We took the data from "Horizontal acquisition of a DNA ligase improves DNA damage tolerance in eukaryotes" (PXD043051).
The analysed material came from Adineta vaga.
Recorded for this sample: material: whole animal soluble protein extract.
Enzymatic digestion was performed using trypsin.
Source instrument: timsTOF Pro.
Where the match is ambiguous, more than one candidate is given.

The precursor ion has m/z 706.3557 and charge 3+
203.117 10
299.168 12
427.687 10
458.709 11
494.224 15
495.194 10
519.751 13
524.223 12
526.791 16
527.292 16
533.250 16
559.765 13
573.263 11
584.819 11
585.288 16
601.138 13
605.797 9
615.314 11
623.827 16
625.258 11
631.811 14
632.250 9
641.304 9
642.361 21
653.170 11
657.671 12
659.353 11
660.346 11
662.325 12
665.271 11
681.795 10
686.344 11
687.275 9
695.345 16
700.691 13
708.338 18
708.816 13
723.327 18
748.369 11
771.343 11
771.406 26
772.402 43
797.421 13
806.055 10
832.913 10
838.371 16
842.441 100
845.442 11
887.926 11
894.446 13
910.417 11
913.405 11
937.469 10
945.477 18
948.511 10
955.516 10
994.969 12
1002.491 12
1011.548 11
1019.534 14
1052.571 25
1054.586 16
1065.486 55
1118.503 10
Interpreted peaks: [(642.361, "y4"), (771.406, "y5 +E"), (842.441, "y6 +A"), (955.516, "y7 +I"), (1052.571, "y8 +P"), (526.791, "y8^2+"), (894.446, "y14^2+"), (1002.491, "y16^2+ +DT"), (1065.486, "b9"), (533.250, "b9^2+"), (573.263, "b10-NH3^2+"), (700.691, "precursor-NH3^3+"), (527.292, "y8^2+ 13C")]
Best hit: LDTYDKNTNPIAEFYK[Carbamidomethyl]K, probability 35%
Neutral mass: 2116.045 Da